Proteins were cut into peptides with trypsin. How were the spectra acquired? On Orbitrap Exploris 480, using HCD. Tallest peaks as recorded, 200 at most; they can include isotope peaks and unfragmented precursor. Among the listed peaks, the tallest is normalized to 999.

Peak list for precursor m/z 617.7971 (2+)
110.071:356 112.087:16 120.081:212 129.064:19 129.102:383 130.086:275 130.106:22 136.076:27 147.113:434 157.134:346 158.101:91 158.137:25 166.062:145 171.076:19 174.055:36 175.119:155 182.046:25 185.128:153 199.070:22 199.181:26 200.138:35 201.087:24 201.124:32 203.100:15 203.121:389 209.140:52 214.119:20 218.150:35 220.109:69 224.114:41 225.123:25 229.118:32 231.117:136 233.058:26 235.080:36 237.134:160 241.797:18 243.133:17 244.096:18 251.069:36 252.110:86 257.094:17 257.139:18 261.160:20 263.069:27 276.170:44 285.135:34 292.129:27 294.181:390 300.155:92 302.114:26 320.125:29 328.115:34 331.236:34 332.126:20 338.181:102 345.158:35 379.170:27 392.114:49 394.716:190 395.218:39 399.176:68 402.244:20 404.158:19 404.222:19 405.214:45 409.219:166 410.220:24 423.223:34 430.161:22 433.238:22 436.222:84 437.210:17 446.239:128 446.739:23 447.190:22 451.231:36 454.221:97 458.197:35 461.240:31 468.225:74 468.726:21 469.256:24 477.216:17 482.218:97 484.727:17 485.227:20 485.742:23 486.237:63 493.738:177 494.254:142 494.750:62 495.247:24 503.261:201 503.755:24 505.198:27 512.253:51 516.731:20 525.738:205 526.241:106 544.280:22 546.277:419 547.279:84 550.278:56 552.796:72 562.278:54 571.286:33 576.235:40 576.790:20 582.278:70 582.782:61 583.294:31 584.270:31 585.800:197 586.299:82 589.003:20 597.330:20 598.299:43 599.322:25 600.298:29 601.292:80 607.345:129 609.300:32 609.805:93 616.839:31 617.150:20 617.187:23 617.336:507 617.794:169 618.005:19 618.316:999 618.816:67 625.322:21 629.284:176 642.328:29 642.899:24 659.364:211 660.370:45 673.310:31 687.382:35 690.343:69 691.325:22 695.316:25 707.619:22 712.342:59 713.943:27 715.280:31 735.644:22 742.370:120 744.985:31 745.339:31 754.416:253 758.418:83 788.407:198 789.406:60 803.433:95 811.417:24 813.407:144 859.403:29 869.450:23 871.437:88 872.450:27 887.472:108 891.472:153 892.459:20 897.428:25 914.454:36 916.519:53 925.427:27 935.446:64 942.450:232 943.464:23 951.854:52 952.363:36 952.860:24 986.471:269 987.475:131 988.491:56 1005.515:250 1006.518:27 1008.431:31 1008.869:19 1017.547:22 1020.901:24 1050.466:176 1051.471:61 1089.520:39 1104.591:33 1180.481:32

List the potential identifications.
- ALDM(ox)EIHAYR - 99%

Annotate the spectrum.
110.071: immonium H | 112.087: immonium R-17 | 136.076: immonium Y | 157.134: a2 | 158.137: a2 13C | 175.119: y1 | 185.128: b2 | 300.155: b3 | 338.181: y2 | 392.114: internal DM(ox)E | 409.219: y3 | 410.220: y3 13C | 436.222: y7-64(2+) | 447.190: b4 | 451.231: internal EIHA | 468.225: y7(2+) | 468.726: y7(2+) 13C | 493.738: y8-64(2+) | 505.198: internal LDM(ox)E | 516.731: y8-18(2+) | 525.738: y8(2+) | 526.241: y8(2+) 13C | 546.277: y4 | 547.279: y4 13C | 550.278: y9-64(2+) | 576.235: b5 | 582.278: y9(2+) | 582.782: y9(2+) 13C | 585.800: p-64(2+) | 586.299: p-64(2+) 13C | 617.794: p(2+) | 625.322: b6-64 | 642.328: y5-17 | 659.364: y5 | 660.370: y5 13C | 788.407: y6 | 789.406: y6 13C | 871.437: y7-64 | 935.446: y7 | 986.471: y8-64 | 987.475: y8-64 13C | 1050.466: y8 | 1051.471: y8 13C

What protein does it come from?
Prelamin-A/C (LMNA, P02545), residues 368 to 377.

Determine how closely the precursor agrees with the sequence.
theoretical_mz=617.7979; error=-1.3 ppm.

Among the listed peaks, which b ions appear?
b2, b3, b4 and b5.